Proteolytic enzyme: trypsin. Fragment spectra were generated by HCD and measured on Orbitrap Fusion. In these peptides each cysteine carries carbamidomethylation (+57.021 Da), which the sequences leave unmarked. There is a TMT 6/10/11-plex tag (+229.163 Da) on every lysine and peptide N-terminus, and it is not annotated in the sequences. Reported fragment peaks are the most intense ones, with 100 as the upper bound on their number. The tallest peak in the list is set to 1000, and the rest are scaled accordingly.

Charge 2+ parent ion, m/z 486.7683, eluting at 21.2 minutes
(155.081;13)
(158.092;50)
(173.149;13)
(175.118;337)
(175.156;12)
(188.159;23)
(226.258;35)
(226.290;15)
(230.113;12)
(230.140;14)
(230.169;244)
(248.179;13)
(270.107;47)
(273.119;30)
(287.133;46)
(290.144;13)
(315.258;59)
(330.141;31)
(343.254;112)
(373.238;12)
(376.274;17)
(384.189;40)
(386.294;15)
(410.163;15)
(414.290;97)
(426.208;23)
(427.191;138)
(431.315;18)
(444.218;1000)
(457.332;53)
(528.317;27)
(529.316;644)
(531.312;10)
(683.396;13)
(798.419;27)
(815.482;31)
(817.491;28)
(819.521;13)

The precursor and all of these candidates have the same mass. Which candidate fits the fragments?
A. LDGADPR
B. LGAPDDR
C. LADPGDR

C, that is, LADPGDR. The counts of b and y ions that match are 3 for A, 6 for B and 8 for C.

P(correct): 0.90
Fragment annotation:
internal PG: 155.081
y(1)-NH3: 158.092
y(1): 175.118
whole tag: 230.169
internal DPG: 270.107
y(2)-NH3: 273.119
y(2): 290.144
a(1): 315.258
y(3)-NH3: 330.141
b(1): 343.254
a(2): 386.294
b(2): 414.290
y(4)-H2O: 426.208
y(4)-NH3: 427.191
y(4): 444.218
b(3): 529.316
b(5): 683.396
b(6): 798.419